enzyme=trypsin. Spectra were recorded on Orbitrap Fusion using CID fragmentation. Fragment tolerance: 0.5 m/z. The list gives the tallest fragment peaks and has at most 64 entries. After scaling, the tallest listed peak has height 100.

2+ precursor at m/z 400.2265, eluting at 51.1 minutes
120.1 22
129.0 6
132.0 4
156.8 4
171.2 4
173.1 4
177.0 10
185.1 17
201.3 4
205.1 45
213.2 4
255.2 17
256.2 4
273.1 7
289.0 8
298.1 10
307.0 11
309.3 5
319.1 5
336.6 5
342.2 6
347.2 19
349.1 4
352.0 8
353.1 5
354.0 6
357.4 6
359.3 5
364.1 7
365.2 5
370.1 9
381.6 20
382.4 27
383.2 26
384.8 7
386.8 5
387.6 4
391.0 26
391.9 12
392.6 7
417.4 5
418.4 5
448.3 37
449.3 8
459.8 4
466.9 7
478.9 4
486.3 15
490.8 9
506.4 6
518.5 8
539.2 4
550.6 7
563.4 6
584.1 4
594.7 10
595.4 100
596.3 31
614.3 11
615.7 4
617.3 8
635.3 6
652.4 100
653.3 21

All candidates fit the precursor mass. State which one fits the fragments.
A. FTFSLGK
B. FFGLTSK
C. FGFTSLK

The answer is C.

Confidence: high
Fragment matches:
- 347.2: y3
- 448.3: y4
- 595.4: y5
- 298.1: y5²⁺
- 652.4: y6
- 205.1: b2
- 177.0: a2
- 449.3: y4 M+1
- 596.3: y5 M+1